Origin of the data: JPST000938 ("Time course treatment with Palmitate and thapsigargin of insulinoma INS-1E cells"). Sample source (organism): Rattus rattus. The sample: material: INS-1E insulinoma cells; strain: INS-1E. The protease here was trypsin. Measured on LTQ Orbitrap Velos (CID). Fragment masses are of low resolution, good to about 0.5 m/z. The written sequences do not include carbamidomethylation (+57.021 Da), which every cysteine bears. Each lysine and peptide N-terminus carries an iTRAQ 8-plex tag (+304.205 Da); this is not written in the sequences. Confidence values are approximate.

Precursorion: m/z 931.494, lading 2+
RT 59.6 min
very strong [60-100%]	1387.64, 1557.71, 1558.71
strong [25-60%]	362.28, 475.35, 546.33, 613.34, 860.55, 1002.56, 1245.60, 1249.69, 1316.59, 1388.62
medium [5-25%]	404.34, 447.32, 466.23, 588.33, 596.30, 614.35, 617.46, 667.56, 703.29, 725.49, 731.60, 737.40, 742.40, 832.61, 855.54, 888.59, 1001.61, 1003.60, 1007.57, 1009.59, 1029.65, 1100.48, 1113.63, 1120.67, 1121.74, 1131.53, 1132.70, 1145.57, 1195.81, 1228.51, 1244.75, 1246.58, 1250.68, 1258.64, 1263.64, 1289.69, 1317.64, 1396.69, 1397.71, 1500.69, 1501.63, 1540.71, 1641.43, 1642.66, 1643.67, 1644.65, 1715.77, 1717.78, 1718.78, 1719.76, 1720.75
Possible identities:
1) GIAANEFLEFGSFR	99%
Molecular formula: C79[13C]7H128N21[15N]O24 | Share of listed intensity explained: 64% | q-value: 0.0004 | Residues the ladder does not order: G11-S12, F13-R14
Ions assigned: 466.23 -> y4+, 613.34 -> y5+, 742.40 -> y6+, 855.54 -> y7+, 1002.56 -> y8+, 1131.53 -> y9+, 1245.60 -> y10+, 1316.59 -> y11+, 1387.64 -> y12+, 1500.69 -> y13+, 362.28 -> b1+, 475.35 -> b2+, 546.33 -> b3+, 617.46 -> b4+, 731.60 -> b5+, 860.55 -> b6+, 1007.57 -> b7+, 1120.67 -> b8+, 1249.69 -> b9+, 1396.69 -> b10+, 1540.71 -> b12+, 596.30 -> y5-NH3+, 725.49 -> y6-NH3+, 1113.63 -> y9-H2O+, 1228.51 -> y10-NH3+, 447.32 -> a2+, 832.61 -> a6+, 614.35 -> y5+ M+1, 1003.60 -> y8+ M+1, 1121.74 -> b8+ M+1, 1132.70 -> y9+ M+1, 1246.58 -> y10+ M+1, 1250.68 -> b9+ M+1, 1317.64 -> y11+ M+1, 1388.62 -> y12+ M+1, 1397.71 -> b10+ M+1, 1501.63 -> y13+ M+1